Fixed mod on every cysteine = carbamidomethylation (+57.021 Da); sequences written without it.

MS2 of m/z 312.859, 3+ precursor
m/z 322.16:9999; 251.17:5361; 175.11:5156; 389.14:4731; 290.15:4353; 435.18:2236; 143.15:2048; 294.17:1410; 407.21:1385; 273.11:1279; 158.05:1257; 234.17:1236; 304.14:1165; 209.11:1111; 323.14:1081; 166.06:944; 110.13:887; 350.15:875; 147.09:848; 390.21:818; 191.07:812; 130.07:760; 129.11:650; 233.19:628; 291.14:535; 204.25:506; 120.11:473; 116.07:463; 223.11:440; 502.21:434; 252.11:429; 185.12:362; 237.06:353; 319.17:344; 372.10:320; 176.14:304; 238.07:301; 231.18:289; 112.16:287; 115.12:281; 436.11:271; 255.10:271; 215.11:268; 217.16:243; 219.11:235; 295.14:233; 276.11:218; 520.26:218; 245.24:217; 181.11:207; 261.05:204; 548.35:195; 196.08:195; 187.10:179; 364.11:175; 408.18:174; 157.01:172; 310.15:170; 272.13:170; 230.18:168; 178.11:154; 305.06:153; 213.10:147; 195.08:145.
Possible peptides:
1. IHALLVDR - 0.90
2. HLVGLIER - 0.05
More than one peptide fits the precursor and some of the fragments.
Mods: none
Calculated mass: 935.5553 Da
Intensity explained: 66%
Cleavages seen: 6 of 7
Neutral mass: 935.555 Da
Residues whose order the peaks leave open: I1-H2
Ion assignments, taking the likeliest candidate: immonium H (110.13) | y1-NH3 (158.05) | y1 (175.11) | b4-H2O²⁺ (209.11) | a2 (223.11) | b2 (251.17) | y2-NH3 (273.11) | y2 (290.15) | a3 (294.17) | b3-H2O (304.14) | b3 (322.16) | y3 (389.14) | y3 13C (390.21) | b4 (435.18) | b4 13C (436.11) | y4 (502.21) | b5 (548.35)

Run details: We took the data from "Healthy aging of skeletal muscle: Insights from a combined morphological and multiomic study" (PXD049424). The sample is from Homo sapiens. The sample: material: skeletal muscle biopsy; clinical group: healthy (no neuromuscular disorder); extract: whole tissue protein lysate, tryptic digest. Digestion protease: trypsin. Measured on Orbitrap Fusion Lumos (HCD). Low-resolution MS/MS; allow 0.5 m/z on fragment masses.